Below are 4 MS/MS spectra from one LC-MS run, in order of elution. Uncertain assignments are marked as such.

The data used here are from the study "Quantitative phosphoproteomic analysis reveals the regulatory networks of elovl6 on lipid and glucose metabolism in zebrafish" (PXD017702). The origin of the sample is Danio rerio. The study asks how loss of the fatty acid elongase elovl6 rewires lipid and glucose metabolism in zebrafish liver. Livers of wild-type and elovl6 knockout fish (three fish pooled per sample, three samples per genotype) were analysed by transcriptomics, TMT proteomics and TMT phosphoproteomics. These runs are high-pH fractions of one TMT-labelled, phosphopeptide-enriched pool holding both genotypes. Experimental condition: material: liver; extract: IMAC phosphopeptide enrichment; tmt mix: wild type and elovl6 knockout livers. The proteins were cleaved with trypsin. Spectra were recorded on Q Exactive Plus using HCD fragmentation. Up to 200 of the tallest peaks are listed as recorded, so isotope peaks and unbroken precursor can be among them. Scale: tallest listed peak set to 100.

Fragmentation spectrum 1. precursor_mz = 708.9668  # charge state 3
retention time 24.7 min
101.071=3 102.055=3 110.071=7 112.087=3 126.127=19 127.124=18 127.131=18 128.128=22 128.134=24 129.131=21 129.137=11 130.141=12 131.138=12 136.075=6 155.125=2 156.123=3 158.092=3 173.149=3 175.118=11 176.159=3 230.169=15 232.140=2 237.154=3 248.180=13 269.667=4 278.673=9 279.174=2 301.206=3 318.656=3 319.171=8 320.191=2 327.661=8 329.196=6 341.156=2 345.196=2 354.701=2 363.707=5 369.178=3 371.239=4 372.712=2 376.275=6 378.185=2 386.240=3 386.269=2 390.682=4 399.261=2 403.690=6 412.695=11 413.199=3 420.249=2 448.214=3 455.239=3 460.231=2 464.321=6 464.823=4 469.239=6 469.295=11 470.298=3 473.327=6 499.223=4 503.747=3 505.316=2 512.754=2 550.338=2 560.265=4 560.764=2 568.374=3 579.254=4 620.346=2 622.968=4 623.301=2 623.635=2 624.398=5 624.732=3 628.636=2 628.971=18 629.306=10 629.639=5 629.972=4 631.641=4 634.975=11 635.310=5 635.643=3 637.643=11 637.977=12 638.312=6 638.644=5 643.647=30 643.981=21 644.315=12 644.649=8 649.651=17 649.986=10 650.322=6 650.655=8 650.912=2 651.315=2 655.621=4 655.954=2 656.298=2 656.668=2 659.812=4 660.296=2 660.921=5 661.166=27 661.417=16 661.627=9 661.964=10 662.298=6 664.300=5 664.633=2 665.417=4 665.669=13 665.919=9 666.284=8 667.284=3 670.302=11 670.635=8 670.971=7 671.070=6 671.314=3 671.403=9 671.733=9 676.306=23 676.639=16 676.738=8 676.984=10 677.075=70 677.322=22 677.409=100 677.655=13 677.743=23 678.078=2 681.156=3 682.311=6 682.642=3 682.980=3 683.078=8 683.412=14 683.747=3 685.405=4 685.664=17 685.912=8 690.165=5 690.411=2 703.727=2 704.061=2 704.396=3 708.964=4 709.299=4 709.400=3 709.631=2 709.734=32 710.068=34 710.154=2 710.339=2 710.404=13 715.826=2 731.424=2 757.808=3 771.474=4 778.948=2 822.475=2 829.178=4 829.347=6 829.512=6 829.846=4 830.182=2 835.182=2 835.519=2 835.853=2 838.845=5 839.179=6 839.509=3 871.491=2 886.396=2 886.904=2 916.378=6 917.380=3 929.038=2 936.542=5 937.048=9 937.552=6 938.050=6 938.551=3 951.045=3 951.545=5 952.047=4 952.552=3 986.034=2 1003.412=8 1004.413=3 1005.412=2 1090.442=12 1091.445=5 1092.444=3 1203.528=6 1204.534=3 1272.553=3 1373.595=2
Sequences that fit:
1. (tmt)-SRT(ph)TS(ph)LSSSYSMEGSR 0.45
2. (tmt)-S(ph)RTTS(ph)LSSSYSMEGSR 0.45
Fragment matches (top candidate): Imm-E at 102.055; Imm-R-NH3 at 112.087; reporter at 126.127; reporter at 127.124; reporter at 127.131; reporter at 128.128; reporter at 128.134; reporter at 129.131; reporter at 129.137; reporter at 130.141; reporter at 131.138; Imm-Y at 136.075; y1-NH3 at 158.092; y1 at 175.118; cleaved tag at 230.169; b2++ at 237.154; b3-H3PO4++ at 278.673; b3-H3PO4++ isotope at 279.174; b3-H2O++ at 318.656; y3 at 319.171; b3++ at 327.661; b4-H3PO4++ at 329.196; b4-H2O++ at 369.178; b4++ at 378.185; b5-H3PO4++ at 412.695; b5-H3PO4++ isotope at 413.199; y4 at 448.214; b6-H3PO4++ at 469.239; b7-H3PO4++ at 512.754; y5 at 579.254; y6 at 666.284; y6 isotope at 667.284; precursor-H3PO4+++ at 676.306; precursor-H3PO4+++ isotope at 676.639; precursor+++ at 708.964; precursor+++ isotope at 709.299; precursor+++ 2nd isotope at 709.631; y7 at 829.347; y8 at 916.378; y8 isotope at 917.380; y9 at 1003.412; y9 isotope at 1004.413; y9 2nd isotope at 1005.412; y10 at 1090.442; y10 isotope at 1091.445; y10 2nd isotope at 1092.444; y11 at 1203.528; y11 isotope at 1204.534; y12-H3PO4 at 1272.553; y13-H3PO4 at 1373.595

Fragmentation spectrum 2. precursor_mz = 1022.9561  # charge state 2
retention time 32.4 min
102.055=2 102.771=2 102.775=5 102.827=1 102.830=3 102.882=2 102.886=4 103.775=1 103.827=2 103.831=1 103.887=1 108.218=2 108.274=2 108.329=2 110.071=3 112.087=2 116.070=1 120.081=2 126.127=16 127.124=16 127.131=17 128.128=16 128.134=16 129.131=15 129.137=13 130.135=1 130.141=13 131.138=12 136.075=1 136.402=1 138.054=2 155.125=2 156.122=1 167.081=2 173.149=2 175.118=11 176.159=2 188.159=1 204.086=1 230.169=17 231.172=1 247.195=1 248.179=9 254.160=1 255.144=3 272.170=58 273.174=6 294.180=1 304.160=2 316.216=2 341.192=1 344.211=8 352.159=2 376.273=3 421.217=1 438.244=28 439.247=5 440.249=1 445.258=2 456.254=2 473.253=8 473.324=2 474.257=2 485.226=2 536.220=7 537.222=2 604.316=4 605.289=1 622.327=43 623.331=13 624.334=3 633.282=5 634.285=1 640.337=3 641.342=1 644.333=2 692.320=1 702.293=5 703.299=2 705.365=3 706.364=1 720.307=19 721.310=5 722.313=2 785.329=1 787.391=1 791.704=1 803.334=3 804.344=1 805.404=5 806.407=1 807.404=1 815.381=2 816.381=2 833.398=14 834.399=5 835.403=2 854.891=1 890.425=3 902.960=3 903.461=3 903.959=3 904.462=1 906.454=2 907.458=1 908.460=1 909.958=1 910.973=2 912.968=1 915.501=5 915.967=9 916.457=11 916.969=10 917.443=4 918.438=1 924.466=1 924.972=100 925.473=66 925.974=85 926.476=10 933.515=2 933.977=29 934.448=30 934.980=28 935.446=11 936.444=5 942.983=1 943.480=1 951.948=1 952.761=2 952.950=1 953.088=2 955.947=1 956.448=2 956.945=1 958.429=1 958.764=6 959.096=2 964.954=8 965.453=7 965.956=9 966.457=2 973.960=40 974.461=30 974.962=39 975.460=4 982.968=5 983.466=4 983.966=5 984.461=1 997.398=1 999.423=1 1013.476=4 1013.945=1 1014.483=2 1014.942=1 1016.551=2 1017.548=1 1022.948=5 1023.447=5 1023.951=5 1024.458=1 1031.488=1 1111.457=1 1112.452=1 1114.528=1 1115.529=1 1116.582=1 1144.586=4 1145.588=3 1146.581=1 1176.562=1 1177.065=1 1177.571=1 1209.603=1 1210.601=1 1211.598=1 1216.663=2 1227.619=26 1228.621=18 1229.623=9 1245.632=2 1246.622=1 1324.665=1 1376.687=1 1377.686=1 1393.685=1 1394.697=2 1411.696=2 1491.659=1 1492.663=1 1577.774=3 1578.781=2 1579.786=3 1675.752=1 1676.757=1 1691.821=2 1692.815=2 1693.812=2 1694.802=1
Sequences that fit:
1. (tmt)-NEC(cam)SITPLTPS(ph)PS(ph)PR 0.85
2. (tmt)-NEC(cam)SITPLT(ph)PSPS(ph)PR 0.10
Fragment matches (top candidate): Imm-E at 102.055; Imm-R-NH3 at 112.087; reporter at 126.127; reporter at 127.124; reporter at 127.131; reporter at 128.128; reporter at 128.134; reporter at 129.131; reporter at 129.137; reporter at 130.135; reporter at 130.141; reporter at 131.138; y1 at 175.118; cleaved tag at 230.169; cleaved tag isotope at 231.172; y2-H2O at 254.160; y2-NH3 at 255.144; y2 at 272.170; y2 isotope at 273.174; a1 at 316.216; y3-H3PO4 at 341.192; b1 at 344.211; y4-H3PO4 at 438.244; y4-H3PO4 isotope at 439.247; y4-H3PO4 2nd isotope at 440.249; a2 at 445.258; b2 at 473.253; b2 isotope at 474.257; y4 at 536.220; y4 isotope at 537.222; a3 at 605.289; b3 at 633.282; b3 isotope at 634.285; y6-H3PO4 at 702.293; y6-H3PO4 isotope at 703.299; y7-H3PO4 at 803.334; y7-H3PO4 isotope at 804.344; a5 at 805.404; a5 isotope at 806.407; a5 2nd isotope at 807.404; b5-H2O at 815.381; b5-H2O isotope at 816.381; b5 at 833.398; b5 isotope at 834.399; b5 2nd isotope at 835.403; a6 at 906.454; a6 isotope at 907.458; a6 2nd isotope at 908.460; b6 at 934.448; b6 isotope at 935.446; b6 2nd isotope at 936.444; precursor-H3PO4++ at 973.960; precursor-H3PO4++ isotope at 974.461; precursor-H3PO4++ 2nd isotope at 974.962; precursor-H3PO4++ 3rd isotope at 975.460; precursor-H2O++ at 1013.945; precursor++ at 1022.948; precursor++ isotope at 1023.447; precursor++ 2nd isotope at 1023.951; precursor++ 3rd isotope at 1024.458; b7 at 1031.488; y9 at 1111.457; y9 isotope at 1112.452; y10-H3PO4 at 1114.528; y10-H3PO4 isotope at 1115.529; a8 at 1116.582; b8 at 1144.586; b8 isotope at 1145.588; b8 2nd isotope at 1146.581; b9-H2O at 1227.619; b9-H2O isotope at 1228.621; b9-H2O 2nd isotope at 1229.623; b9 at 1245.632; b10-H2O at 1324.665; b11-H3PO4 at 1411.696; b11-H2O at 1491.659; b11-H2O isotope at 1492.663; b13-H3PO4 at 1675.752; b13-H3PO4 isotope at 1676.757

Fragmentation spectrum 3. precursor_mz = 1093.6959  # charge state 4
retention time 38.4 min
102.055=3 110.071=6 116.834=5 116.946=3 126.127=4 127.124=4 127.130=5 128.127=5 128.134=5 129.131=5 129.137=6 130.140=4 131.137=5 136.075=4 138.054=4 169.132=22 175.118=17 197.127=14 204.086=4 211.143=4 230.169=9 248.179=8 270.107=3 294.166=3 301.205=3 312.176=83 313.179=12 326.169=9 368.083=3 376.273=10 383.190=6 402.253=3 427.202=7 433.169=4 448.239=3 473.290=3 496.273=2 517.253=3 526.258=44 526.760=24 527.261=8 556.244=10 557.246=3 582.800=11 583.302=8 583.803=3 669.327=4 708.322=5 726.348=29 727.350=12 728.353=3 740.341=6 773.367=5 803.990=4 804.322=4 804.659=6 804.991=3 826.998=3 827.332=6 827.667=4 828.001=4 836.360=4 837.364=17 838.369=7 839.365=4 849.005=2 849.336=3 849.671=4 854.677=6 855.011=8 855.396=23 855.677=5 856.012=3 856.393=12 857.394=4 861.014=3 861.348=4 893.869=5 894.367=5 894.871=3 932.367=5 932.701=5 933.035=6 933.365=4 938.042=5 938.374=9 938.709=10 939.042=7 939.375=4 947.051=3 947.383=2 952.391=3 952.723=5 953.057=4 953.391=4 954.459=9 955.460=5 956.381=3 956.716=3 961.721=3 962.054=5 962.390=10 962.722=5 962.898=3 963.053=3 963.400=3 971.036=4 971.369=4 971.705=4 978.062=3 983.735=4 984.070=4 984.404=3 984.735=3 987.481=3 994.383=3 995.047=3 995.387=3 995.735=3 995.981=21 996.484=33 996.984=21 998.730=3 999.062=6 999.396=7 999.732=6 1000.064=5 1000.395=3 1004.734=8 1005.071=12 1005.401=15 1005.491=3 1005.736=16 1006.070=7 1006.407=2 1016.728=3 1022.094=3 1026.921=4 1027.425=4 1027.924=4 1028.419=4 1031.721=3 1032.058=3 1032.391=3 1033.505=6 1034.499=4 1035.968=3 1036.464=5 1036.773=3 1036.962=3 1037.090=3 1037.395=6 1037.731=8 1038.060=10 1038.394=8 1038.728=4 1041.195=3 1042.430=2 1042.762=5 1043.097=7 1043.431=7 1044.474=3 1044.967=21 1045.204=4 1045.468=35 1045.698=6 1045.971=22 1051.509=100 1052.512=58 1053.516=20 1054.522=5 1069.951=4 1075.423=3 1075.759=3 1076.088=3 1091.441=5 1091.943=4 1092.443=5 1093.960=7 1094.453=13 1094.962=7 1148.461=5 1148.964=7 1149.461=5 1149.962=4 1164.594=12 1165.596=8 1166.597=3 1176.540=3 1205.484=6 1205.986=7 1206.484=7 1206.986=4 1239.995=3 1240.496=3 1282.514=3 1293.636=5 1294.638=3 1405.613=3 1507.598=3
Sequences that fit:
1. (tmt)-AM(ox)MEEPLENDHEDHEENNS(ph)TYS(ph)AELPVEGIEDHR 0.40
2. (tmt)-AM(ox)MEEPLENDHEDHEENNS(ph)T(ph)YSAELPVEGIEDHR 0.20
3. (tmt)-AM(ox)MEEPLENDHEDHEENNS(ph)TY(ph)SAELPVEGIEDHR 0.15
4. (tmt)-AM(ox)MEEPLENDHEDHEENNSTY(ph)S(ph)AELPVEGIEDHR 0.10
5. anything else 0.15
Fragment matches (top candidate): Imm-E at 102.055; Imm-H at 110.071; reporter at 126.127; reporter at 127.124; reporter at 127.130; reporter at 128.127; reporter at 128.134; reporter at 129.131; reporter at 129.137; reporter at 130.140; reporter at 131.137; Imm-Y at 136.075; int PV-CO at 169.132; y1 at 175.118; int PV at 197.127; int PL at 211.143; cleaved tag at 230.169; y2-H2O at 294.166; b1 at 301.205; y2 at 312.176; y2 isotope at 313.179; int PVE at 326.169; int S(ph)AE at 368.083; int PVEG at 383.190; y3 at 427.202; b2 at 448.239; int PVEGI at 496.273; y9-H2O++ at 517.253; y9++ at 526.258; y9++ isotope at 526.760; y9++ 2nd isotope at 527.261; y4 at 556.244; y4 isotope at 557.246; y10++ at 582.800; y10++ isotope at 583.302; y10++ 2nd isotope at 583.803; y5 at 669.327; b4 at 708.322; y6 at 726.348; y6 isotope at 727.350; y6 2nd isotope at 728.353; b5-CH4SO at 773.367; b18+++ at 803.990; b18+++ isotope at 804.322; b18+++ 2nd isotope at 804.659; b18+++ 3rd isotope at 804.991; b12++ at 836.360; b5 at 837.364; b5 isotope at 838.369; b5 2nd isotope at 839.365; y7 at 855.396; y7 isotope at 856.393; y7 2nd isotope at 857.394; b13++ at 893.869; b13++ isotope at 894.367; b13++ 2nd isotope at 894.871; y8 at 954.459; y8 isotope at 955.460; b15++ at 1026.921; b15++ isotope at 1027.425; b15++ 2nd isotope at 1027.924; b15++ 3rd isotope at 1028.419; y9-H2O at 1033.505; y9-H2O isotope at 1034.499; y9 at 1051.509; y9 isotope at 1052.512; y9 2nd isotope at 1053.516; y9 3rd isotope at 1054.522; b16++ at 1091.441; b16++ isotope at 1091.943; b16++ 2nd isotope at 1092.443; b17++ at 1148.461; b17++ isotope at 1148.964; b17++ 2nd isotope at 1149.461; b17++ 3rd isotope at 1149.962; y10 at 1164.594; y10 isotope at 1165.596; y10 2nd isotope at 1166.597; b8 at 1176.540; b18++ at 1205.484; b18++ isotope at 1205.986; b18++ 2nd isotope at 1206.484; b18++ 3rd isotope at 1206.986; b19-H3PO4++ at 1239.995; b19-H3PO4++ isotope at 1240.496; y11 at 1293.636; y11 isotope at 1294.638; b10 at 1405.613

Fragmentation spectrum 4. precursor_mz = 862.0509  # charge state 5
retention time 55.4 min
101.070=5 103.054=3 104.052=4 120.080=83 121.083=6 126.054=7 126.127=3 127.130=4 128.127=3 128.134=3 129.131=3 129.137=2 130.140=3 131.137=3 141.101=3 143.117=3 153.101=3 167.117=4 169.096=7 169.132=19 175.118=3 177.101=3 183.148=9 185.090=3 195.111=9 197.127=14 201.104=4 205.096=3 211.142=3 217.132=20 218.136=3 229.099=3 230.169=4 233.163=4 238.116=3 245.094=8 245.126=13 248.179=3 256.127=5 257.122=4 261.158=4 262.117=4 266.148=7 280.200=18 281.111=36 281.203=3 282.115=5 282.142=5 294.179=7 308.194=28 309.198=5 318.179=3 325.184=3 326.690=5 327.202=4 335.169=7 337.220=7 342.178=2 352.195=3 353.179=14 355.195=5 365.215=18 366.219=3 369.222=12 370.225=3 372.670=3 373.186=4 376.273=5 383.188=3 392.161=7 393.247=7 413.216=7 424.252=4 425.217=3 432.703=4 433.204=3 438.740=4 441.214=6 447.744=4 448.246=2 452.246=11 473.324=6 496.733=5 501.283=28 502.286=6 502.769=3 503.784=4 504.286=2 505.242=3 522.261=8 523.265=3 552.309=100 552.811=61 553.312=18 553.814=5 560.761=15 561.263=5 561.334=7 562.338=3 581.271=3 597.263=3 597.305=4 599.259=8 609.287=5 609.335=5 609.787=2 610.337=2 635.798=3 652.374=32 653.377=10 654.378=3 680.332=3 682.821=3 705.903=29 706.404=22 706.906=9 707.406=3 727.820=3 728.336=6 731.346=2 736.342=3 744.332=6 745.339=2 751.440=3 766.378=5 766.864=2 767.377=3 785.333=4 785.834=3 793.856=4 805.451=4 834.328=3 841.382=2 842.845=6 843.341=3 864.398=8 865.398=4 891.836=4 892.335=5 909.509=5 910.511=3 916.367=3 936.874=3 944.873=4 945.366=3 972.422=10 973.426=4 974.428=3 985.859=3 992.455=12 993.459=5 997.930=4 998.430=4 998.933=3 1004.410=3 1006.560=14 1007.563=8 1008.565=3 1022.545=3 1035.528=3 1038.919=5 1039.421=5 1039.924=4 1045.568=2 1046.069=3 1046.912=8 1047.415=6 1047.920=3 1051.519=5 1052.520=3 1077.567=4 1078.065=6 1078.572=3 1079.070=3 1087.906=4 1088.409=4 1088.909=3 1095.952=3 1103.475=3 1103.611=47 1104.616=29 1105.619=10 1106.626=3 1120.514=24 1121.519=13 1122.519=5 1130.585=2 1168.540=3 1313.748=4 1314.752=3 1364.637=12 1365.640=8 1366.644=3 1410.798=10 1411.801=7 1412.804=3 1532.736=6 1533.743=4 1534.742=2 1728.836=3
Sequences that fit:
1. (tmt)-TST(ph)PPAQQPFPAPVPVPMPPSAPFM(ox)PPIPPSAVPSVPPR 0.55
2. (tmt)-TS(ph)TPPAQQPFPAPVPVPMPPSAPFM(ox)PPIPPSAVPSVPPR 0.35
Fragment matches (top candidate): Imm-Q at 101.070; Imm-M at 104.052; Imm-F at 120.080; Imm-F isotope at 121.083; reporter at 126.127; reporter at 127.130; reporter at 128.127; reporter at 128.134; reporter at 129.131; reporter at 129.137; reporter at 130.140; reporter at 131.137; int PA-CO at 141.101; int PP-CO at 167.117; int PA at 169.096; int PV-CO at 169.132; y1 at 175.118; int PI-CO at 183.148; int PS at 185.090; int PP at 195.111; int PV at 197.127; int PM-CO at 201.104; int PI at 211.142; int PF-CO at 217.132; int PF-CO isotope at 218.136; int PM at 229.099; cleaved tag at 230.169; int PSA-H2O at 238.116; int M(ox)P at 245.094; int PF at 245.126; int PSA at 256.127; int QQ at 257.122; int PPA at 266.148; int PPS at 282.142; int PVP at 294.179; int PPI at 308.194; int PPI isotope at 309.198; y6-NH3++ at 318.179; y6++ at 326.690; int PFP at 342.178; y3-NH3 at 352.195; int PPSA at 353.179; int PSAV at 355.195; int PAPV at 365.215; int PAPV isotope at 366.219; y3 at 369.222; y3 isotope at 370.225; int QPF at 373.186; int PFM(ox) at 392.161; int PVPV at 393.247; int PFPA at 413.216; int PVPM at 425.217; int PPSAV at 452.246; b3-H3PO4 at 501.283; b3-H3PO4 isotope at 502.286; y10++ at 503.784; y10++ isotope at 504.286; int PPAQQ at 522.261; int PPAQQ isotope at 523.265; y11++ at 552.309; y11++ isotope at 552.811; y11++ 2nd isotope at 553.312; y11++ 3rd isotope at 553.814; int PAPVPV at 561.334; int PAPVPV isotope at 562.338; int PMPPSA at 581.271; b3 at 599.259; int PFPAPV at 609.335; int PFPAPV isotope at 610.337; y6 at 652.374; y6 isotope at 653.377; y6 2nd isotope at 654.378; y14++ at 705.903; y14++ isotope at 706.404; y14++ 2nd isotope at 706.906; y14++ 3rd isotope at 707.406; y7 at 751.440; y8-NH3 at 805.451; b6 at 864.398; b6 isotope at 865.398; y9 at 909.509; y9 isotope at 910.511; b7 at 992.455; b7 isotope at 993.459; y10 at 1006.560; y10 isotope at 1007.563; y10 2nd isotope at 1008.565; b8-H3PO4 at 1022.545; y21-CH4SO++ at 1045.568; y21-CH4SO++ isotope at 1046.069; y21++ at 1077.567; y21++ isotope at 1078.065; y21++ 2nd isotope at 1078.572; y21++ 3rd isotope at 1079.070; y11 at 1103.611; y11 isotope at 1104.616; y11 2nd isotope at 1105.619; y11 3rd isotope at 1106.626; b8 at 1120.514; b8 isotope at 1121.519; b8 2nd isotope at 1122.519; y13 at 1313.748; y13 isotope at 1314.752; b10 at 1364.637; b10 isotope at 1365.640; b10 2nd isotope at 1366.644; y14 at 1410.798; y14 isotope at 1411.801; y14 2nd isotope at 1412.804; b12 at 1532.736; b12 isotope at 1533.743; b12 2nd isotope at 1534.742; b14 at 1728.836